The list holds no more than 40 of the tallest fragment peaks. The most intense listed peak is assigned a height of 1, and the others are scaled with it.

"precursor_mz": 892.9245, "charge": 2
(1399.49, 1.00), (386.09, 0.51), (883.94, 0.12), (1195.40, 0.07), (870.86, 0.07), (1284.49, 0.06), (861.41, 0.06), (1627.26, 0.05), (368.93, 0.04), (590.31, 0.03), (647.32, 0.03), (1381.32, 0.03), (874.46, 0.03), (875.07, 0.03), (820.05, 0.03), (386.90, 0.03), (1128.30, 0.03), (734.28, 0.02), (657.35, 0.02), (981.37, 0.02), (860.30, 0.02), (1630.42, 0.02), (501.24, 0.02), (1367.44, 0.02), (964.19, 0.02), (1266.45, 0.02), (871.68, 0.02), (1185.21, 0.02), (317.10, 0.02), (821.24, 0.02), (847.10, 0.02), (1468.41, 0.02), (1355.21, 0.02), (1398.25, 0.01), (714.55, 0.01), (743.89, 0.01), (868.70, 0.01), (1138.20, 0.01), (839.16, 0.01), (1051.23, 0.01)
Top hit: (+229.16)-STTAGSSC(+57.02)FGVDPNR
Confidence: 99%
PTMs: a TMT 6/10/11-plex tag on the N-terminus and carbamidomethylation on C8
Elemental formula: C70[13C]4H118N21[15N]O27S
Theoretical neutral mass: 1783.8362 Da
Explained intensity: 77%
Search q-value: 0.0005
Taxon: Mus musculus
Precursor neutral mass: 1783.834 Da
Residues whose order the peaks leave open: T3-A4, S7-C8, G10-V11, P13-R15
Peak annotations:
1399.49 b_12
386.09 y_3
883.94 p-H2O^2
1195.40 y_11
1284.49 b_11
590.31 b_4
647.32 b_5
1381.32 b_12-H2O
386.90 y_3 iso1
1128.30 b_9
734.28 b_6
657.35 y_6
981.37 b_8
1367.44 y_13
317.10 b_1

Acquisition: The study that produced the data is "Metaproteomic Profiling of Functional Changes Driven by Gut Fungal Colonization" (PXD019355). Biological source: Mus musculus. Sample conditions: material: jejunal tissue. Cleaved with trypsin. Instrument: Orbitrap Fusion Lumos (fragmentation by CID). MS2 resolution: low (0.5 m/z tolerance).